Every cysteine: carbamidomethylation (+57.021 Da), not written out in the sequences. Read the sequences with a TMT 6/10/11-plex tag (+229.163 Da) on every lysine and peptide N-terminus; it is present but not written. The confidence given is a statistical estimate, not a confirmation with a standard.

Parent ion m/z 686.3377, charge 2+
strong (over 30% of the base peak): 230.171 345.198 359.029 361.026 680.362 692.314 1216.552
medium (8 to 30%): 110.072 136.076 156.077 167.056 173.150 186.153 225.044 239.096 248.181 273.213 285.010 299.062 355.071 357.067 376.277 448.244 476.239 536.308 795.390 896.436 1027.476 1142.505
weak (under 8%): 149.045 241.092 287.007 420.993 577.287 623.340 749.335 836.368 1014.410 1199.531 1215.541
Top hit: DMTN(deam)GSCK
Reliability: near certain, 99%
Chemical formula: C49[13C]8H96N12[15N]2O20S2
Matched intensity: 48%
Bond coverage: 7 of 7
Annotation:
m/z 230.171: whole tag
m/z 345.198: b1
m/z 376.277: y1
m/z 448.244: a2
m/z 476.239: b2
m/z 536.308: y2
m/z 577.287: b3
m/z 623.340: y3
m/z 680.362: y4
m/z 692.314: b4
m/z 749.335: b5
m/z 795.390: y5
m/z 836.368: b6
m/z 896.436: y6
m/z 1027.476: y7

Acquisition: In terms of species, the sample is from Mus musculus. Islet proteins digested, TMT labeled, sequential TiO2 enrichment of phosphopeptides and formerly sialylated N-linked glycopeptides; LC-MS/MS on Orbitrap Fusion Lumos and Q Exactive HF. Recorded for this sample: strain: C57BL/6J; material: pancreatic islets.